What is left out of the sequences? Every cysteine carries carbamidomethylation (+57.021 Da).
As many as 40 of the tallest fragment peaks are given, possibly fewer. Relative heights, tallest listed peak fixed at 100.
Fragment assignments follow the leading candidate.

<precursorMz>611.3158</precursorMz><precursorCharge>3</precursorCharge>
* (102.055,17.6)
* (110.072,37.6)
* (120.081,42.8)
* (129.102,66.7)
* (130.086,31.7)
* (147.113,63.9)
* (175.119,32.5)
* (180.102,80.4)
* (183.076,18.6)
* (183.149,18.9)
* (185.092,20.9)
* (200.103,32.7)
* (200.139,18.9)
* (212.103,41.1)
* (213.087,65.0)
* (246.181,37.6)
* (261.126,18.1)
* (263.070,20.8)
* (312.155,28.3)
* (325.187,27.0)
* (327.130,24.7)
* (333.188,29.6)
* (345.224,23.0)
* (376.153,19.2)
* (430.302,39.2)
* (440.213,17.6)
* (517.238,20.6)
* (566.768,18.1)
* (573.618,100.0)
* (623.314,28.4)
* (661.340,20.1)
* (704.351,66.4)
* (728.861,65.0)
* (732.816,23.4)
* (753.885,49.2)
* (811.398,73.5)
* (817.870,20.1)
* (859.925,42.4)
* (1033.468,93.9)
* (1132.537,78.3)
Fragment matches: imm. E (102.055), y1-H2O (129.102), y1-NH3 (130.086), y1 (147.113), a2 (183.149), internal PDV (312.155), y4 (430.302), y16+++ (573.618), y13++ (704.351), y14++ (753.885), y15++ (811.398), y16++ (859.925)
Peptide call: LPDVSTSSEDKQDLGIK
How sure: fairly confident
Molecular formula: C77H130N20O31
Error: +2.4 ppm
Share of listed intensity explained: 38%
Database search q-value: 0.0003
Source protein: Cardiomyopathy-associated protein 5 (CMYA5, Q8N3K9)
Position in protein: 1836-1852
Organism: Homo sapiens
Stretches of unproven order: S5-D13, L14-I16
Likely also present: IM(ox)DPNIVGSEHYDVAR, 3+, precursor 611.29. Ions: y1 (175.119), b2 (261.126), y3 (345.224), b3 (376.153), y5 (623.314), y9 (1033.468), y10 (1132.537)

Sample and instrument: The biological material was derived from Homo sapiens. Sample details: material: right atrium biopsy; clinical group: mitral valve regurgitation; fraction: 10. Digestion: trypsin. Measured on Q Exactive (HCD).